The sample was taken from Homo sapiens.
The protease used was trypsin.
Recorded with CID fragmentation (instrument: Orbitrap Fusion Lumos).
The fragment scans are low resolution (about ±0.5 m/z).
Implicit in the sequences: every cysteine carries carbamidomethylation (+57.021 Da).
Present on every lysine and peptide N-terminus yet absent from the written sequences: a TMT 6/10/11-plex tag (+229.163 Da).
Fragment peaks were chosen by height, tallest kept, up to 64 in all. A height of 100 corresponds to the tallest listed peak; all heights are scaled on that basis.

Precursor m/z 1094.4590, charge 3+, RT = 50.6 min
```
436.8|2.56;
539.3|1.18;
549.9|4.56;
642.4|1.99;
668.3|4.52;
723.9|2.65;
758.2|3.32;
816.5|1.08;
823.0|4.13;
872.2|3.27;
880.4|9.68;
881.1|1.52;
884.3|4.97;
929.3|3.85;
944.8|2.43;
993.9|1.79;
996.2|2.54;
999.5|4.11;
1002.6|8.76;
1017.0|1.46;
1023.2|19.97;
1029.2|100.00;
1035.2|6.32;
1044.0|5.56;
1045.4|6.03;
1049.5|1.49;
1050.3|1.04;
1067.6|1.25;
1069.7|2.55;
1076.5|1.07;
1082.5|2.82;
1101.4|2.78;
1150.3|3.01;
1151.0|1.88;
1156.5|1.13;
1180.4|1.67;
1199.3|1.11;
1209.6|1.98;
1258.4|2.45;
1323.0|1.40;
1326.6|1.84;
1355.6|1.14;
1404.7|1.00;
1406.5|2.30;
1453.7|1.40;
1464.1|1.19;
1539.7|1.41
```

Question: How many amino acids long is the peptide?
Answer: Its length is 24 residues.

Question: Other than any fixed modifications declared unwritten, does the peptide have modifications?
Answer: Yes, it is modified: phosphorylation on S13 and phosphorylation on T18.

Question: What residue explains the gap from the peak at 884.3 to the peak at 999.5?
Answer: The interval measures 115.2 and matches aspartate (D), residue mass 115.0.

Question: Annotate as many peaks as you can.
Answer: 668.3 [y3]; 884.3 [y5]; 999.5 [y6]; 436.8 [b7++]; 549.9 [b9++]; 723.9 [b12++]; 929.3 [b15++]; 1082.5 [y7-H3PO4]; 1406.5 [y9-H2O]; 758.2 [b13-H3PO4++]; 823.0 [b14-H3PO4++]; 880.4 [b15-H3PO4++]; 944.8 [b16-H3PO4++]; 1002.6 [b17-H3PO4++]; 1150.3 [b19-H3PO4++]; 1258.4 [b21-H3PO4++]

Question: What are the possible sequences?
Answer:
#1 GLMAGGRPEGQYS(+79.97)EDEDT(+79.97)DTDEYK, very high

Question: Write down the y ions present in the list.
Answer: y3, y5 and y6.